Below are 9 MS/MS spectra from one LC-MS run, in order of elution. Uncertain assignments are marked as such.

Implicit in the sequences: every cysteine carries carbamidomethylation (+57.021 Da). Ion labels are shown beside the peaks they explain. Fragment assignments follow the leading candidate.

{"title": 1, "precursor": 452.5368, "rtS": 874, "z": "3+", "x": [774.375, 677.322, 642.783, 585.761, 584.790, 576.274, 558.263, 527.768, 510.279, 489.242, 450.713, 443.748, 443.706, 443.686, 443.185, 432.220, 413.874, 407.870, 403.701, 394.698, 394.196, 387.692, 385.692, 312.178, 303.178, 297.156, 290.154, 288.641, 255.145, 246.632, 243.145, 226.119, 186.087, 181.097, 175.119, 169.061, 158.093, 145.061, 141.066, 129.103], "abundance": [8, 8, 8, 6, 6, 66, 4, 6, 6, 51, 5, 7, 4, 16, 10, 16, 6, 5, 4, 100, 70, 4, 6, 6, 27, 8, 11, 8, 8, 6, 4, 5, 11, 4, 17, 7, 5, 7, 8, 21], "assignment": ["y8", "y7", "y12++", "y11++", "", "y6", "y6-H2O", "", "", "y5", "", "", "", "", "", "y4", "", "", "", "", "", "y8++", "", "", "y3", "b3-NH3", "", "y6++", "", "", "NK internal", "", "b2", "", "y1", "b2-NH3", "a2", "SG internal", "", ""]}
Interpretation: ANKTS(+79.97)PTSGEGAR (prob. 90%); ANKT(+79.97)SPTSGEGAR (prob. 5%)
Same sequence; the site is what is uncertain.
Formula: C50H87N18O24P
Bond coverage: 9 of 12
Protein: C-Jun-amino-terminal kinase-interacting protein 3 (MAPK8IP3, Q9UPT6)
Species: Homo sapiens
Order taken from the database: K3-S5, G11-A12

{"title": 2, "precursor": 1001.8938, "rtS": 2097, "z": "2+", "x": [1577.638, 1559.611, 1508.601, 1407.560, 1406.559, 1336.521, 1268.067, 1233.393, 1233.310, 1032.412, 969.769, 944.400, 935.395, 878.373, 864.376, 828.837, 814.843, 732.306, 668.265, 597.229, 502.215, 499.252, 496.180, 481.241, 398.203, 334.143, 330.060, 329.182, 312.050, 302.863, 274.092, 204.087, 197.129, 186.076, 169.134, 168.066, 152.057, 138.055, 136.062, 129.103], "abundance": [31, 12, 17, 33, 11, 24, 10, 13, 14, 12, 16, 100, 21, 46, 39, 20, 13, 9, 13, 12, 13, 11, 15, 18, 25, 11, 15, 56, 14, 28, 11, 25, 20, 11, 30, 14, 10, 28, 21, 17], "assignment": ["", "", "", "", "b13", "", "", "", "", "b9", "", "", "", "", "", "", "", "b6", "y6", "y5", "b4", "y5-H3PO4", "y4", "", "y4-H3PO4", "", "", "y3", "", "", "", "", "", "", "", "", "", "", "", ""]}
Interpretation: DKEETEGNESSEATS(+79.97)PVN (prob. 90%)
Formula: C75H120N21O41P
Bond coverage: 7 of 17
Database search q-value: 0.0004
Protein: Neurofascin (NFASC, O94856)
Species: Homo sapiens
Order taken from the database: D1-E4, T5-E6, G7-E9, S10-E12, P16-N18

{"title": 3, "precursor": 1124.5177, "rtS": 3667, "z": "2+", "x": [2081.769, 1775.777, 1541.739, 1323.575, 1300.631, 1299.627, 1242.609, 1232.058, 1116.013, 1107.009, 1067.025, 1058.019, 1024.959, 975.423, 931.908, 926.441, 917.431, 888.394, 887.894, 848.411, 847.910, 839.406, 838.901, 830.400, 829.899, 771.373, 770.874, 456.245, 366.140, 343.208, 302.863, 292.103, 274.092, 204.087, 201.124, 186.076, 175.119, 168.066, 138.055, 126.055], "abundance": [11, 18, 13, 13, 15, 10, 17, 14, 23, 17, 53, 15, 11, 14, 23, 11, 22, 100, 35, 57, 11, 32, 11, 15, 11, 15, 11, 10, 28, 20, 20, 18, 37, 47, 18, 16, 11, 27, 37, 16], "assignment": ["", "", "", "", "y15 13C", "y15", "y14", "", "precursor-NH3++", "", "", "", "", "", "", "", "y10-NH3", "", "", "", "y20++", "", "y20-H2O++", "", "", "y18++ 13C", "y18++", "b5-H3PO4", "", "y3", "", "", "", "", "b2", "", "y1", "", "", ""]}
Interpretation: TVVSS(+79.97)PGPGSGPGPGTTSGASSPAR (prob. 65%); TVVS(+79.97)SPGPGSGPGPGTTSGASSPAR (prob. 20%); TVVSSPGPGS(+79.97)GPGPGTTSGASSPAR (prob. 5%)
Same sequence; the site is what is uncertain.
Protein: SH3-containing GRB2-like protein 3-interacting protein 1 (SGIP1, Q9BQI5)
Species: Homo sapiens

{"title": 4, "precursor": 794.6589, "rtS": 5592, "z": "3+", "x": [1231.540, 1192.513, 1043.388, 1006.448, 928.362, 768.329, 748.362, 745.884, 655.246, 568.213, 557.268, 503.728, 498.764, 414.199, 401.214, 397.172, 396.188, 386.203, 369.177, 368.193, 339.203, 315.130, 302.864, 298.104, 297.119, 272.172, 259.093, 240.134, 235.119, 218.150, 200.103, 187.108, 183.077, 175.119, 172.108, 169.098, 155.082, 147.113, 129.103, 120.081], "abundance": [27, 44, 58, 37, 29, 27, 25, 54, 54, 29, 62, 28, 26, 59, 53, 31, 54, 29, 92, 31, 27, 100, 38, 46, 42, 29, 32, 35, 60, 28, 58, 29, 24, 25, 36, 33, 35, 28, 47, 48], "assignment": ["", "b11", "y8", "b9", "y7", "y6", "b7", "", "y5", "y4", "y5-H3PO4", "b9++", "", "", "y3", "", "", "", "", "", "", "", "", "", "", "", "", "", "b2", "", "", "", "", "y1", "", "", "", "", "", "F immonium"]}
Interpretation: PHPSISEEEEGFDCLSS(+79.97)PER (prob. 98%)
Formula: C96H145N26O41PS
Bond coverage: 11 of 19
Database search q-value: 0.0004
Protein: C-Jun-amino-terminal kinase-interacting protein 1 (MAPK8IP1, Q9UQF2)
Species: Homo sapiens
Order taken from the database: P1-H2, P3-E7, E10-G11, P18-E19

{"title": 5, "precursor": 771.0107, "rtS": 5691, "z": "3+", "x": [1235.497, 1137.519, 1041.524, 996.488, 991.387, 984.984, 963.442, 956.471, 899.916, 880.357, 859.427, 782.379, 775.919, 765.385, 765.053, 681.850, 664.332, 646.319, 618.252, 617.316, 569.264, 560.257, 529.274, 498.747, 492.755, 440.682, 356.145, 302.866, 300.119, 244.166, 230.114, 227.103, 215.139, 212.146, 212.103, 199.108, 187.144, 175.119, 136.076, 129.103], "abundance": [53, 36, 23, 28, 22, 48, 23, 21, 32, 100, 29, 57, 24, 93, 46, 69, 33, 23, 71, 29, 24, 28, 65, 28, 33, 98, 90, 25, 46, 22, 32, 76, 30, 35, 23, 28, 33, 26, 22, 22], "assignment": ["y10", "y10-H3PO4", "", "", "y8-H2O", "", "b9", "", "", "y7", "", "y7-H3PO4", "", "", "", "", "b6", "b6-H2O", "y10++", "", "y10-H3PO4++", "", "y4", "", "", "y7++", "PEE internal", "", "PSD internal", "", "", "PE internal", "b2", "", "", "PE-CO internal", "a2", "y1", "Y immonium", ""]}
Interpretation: TLAQSYPSDLPEEPSS(+79.97)PQER (prob. 75%); TLAQSYPSDLPEEPS(+79.97)SPQER (prob. 15%)
Same sequence; the site is what is uncertain.
Protein: Microtubule-associated protein 2 (MAP2, P11137)
Species: Homo sapiens

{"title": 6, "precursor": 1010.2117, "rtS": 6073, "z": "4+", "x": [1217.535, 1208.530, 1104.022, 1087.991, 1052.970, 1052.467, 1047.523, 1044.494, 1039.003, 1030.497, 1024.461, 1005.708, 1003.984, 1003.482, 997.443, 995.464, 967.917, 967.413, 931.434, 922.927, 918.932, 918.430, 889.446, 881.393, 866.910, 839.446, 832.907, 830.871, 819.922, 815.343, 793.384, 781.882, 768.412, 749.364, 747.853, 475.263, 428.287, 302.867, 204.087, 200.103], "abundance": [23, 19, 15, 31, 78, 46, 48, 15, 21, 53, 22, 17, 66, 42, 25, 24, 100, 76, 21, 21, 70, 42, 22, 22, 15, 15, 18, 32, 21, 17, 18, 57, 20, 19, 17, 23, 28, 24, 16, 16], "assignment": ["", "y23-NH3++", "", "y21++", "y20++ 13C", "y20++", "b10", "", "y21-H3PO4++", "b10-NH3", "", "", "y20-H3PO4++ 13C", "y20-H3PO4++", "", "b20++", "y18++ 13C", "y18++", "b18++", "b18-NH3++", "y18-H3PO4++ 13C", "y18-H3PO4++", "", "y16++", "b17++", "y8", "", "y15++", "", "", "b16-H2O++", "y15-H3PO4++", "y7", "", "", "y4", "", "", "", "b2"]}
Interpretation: QAAAQPHTEIPEGTTAEEAGIGDTPS(+79.97)LEDEAAGHVTQAR selected as M+2 (prob. 90%)
Formula: C164H260N49O68P
Bond coverage: 12 of 38
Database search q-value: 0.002
Protein: Isoform Tau-C of Microtubule-associated protein tau (MAPT, P10636-5)
Species: Homo sapiens
Order taken from the database: Q1-A2, A3-I10, P11-E17, G22-D23, P25-A31, G33-V35, T36-R39

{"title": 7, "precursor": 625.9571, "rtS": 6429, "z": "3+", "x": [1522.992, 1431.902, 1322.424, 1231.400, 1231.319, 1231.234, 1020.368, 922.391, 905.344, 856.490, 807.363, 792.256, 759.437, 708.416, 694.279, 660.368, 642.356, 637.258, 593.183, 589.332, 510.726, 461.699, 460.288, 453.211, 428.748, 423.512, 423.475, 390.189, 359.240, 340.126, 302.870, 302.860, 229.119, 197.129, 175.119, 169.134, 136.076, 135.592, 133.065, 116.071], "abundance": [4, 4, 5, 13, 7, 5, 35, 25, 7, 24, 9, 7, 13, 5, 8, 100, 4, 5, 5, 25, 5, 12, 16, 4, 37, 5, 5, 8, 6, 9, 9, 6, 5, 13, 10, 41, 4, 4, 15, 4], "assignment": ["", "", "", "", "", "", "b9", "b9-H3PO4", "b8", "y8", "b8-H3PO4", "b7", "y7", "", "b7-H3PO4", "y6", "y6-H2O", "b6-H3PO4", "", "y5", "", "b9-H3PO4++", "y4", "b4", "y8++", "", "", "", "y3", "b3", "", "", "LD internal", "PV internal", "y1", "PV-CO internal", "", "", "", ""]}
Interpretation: DSHLS(+79.97)N(+0.98)GLDPVAETAIR (prob. 90%)
Formula: C75H123N22O32P
Bond coverage: 11 of 16
Protein: Phospholipid transfer protein C2CD2L (C2CD2L, O14523)
Species: Homo sapiens
Order taken from the database: D1-H3, S5-G7, A15-I16

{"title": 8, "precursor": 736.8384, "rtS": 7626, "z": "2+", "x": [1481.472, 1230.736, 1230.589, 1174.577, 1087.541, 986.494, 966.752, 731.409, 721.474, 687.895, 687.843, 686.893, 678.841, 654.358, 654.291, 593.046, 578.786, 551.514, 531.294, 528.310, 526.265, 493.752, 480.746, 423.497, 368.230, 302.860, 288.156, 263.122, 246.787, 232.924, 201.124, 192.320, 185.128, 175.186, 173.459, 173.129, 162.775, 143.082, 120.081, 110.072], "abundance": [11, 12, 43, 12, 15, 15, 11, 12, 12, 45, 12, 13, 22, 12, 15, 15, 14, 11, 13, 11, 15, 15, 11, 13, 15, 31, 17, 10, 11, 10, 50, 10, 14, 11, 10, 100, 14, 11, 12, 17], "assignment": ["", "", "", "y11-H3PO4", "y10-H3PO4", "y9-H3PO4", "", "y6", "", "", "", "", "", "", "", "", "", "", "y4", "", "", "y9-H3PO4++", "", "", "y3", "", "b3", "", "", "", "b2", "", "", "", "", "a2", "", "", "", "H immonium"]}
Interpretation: SLSTS(+79.97)GESLYHVL (prob. 90%)
Formula: C61H98N15O25P
Bond coverage: 5 of 12
Protein: DnaJ homolog subfamily C member 5 (DNAJC5, Q9H3Z4)
Species: Homo sapiens
Order taken from the database: S1-L2, T4-E7, S8-L9, H11-L13

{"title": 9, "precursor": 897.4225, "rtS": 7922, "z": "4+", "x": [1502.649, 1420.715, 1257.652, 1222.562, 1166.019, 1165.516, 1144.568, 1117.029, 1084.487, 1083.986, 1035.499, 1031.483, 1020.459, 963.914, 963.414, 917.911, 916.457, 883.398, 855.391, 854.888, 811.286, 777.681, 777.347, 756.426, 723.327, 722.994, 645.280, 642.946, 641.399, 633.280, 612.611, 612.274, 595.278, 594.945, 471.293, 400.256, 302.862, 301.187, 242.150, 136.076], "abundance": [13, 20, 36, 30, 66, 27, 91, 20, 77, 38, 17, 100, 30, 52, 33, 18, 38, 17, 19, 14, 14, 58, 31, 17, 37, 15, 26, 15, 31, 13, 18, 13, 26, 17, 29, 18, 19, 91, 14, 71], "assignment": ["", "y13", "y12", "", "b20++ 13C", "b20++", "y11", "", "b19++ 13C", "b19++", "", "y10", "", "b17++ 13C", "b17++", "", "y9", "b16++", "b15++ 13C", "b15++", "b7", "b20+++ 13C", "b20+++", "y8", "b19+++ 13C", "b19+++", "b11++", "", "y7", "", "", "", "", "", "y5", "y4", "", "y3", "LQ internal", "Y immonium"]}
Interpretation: DPDSSKT(+79.97)PPQRPPPQGCLQYILDCN(+0.98)GIAVGPK (prob. 90%)
Formula: C151H241N42O53PS2
Bond coverage: 15 of 31
Protein: Isoform IIb of Synapsin-2 (SYN2, Q92777-2)
Species: Homo sapiens
Order taken from the database: D1-T7, P8-R11, P12-Q15, L18-Q19, G26-I27, G30-K32

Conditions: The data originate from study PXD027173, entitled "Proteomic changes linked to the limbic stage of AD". organism=Homo sapiens. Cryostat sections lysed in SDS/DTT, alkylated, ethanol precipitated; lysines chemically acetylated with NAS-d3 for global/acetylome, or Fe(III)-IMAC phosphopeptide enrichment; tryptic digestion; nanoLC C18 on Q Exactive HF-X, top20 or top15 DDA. Sample details: material: brain tissue, entorhinal cortex; clinical group: Alzheimer's disease (Braak stage III-IV); extract: Fe(III)-IMAC phosphopeptide enrichment. Enzyme: trypsin. Fragmented by HCD.